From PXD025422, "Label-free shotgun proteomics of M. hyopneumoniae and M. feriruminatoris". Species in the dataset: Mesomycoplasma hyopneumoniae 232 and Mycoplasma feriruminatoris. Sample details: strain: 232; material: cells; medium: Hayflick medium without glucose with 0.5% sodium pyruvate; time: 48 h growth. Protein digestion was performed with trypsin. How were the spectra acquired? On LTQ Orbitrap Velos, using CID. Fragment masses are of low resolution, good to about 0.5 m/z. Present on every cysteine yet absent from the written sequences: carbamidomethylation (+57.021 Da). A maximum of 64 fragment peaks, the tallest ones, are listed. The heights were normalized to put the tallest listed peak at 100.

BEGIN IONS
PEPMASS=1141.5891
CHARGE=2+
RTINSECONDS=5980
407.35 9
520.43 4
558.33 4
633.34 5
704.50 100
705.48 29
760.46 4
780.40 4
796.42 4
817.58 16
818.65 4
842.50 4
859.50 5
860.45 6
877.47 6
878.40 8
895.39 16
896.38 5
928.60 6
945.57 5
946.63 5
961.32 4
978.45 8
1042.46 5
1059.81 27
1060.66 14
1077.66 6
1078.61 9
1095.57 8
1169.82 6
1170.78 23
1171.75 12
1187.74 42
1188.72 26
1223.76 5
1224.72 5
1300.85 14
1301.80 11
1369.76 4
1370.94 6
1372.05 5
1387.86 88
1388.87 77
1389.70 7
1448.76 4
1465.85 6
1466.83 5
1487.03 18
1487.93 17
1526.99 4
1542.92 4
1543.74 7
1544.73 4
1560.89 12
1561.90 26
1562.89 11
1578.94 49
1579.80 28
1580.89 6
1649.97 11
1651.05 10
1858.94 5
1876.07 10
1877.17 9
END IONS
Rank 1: DSSTNQYVSIQNQIPSLFLK
Confidence: very strong, 99%
Could also be: none in contention
Mods: none
Chemical formula: C101H160N26O34
Monoisotopic mass: 2281.1590 Da
Share of listed intensity explained: 91%
Protein match: Protein p97 cilium adhesin (P97, Q601L9)
Residues: 267-286
Organism: Mesomycoplasma hyopneumoniae
Precursor neutral mass: 2281.164 Da
Order not shown by the fragments: D1-Q6, P15-S16, F18-K20
Fragment ions: 407.35 [y3]; 520.43 [y4]; 633.34 [b6]; 704.50 [y6]; 705.48 [y6 iso1]; 796.42 [b7]; 817.58 [y7]; 818.65 [y7 iso1]; 877.47 [b8-H2O]; 878.40 [b8-NH3]; 895.39 [b8]; 896.38 [b8 iso1]; 928.60 [y8-NH3]; 945.57 [y8]; 1059.81 [y9]; 1060.66 [y9 iso1]; 1077.66 [b10-H2O]; 1078.61 [b10-NH3]; 1095.57 [b10]; 1169.82 [y10-H2O]; 1170.78 [y10-NH3]; 1171.75 [y10-NH3 iso1]; 1187.74 [y10]; 1188.72 [y10 iso1]; 1223.76 [b11]; 1300.85 [y11]; 1301.80 [y11 iso1]; 1369.76 [y12-H2O]; 1370.94 [y12-NH3]; 1372.05 [y12-NH3 iso1]; 1387.86 [y12]; 1388.87 [y12 iso1]; 1448.76 [b13-NH3]; 1465.85 [b13]; 1466.83 [b13 iso1]; 1487.03 [y13]; 1487.93 [y13 iso1]; 1560.89 [b14-H2O]; 1561.90 [b14-NH3]; 1562.89 [b14-NH3 iso1]; 1578.94 [b14]; 1579.80 [b14 iso1]; 1649.97 [y14]; 1651.05 [y14 iso1]; 1858.94 [b17-NH3]; 1876.07 [b17]; 1877.17 [b17 iso1]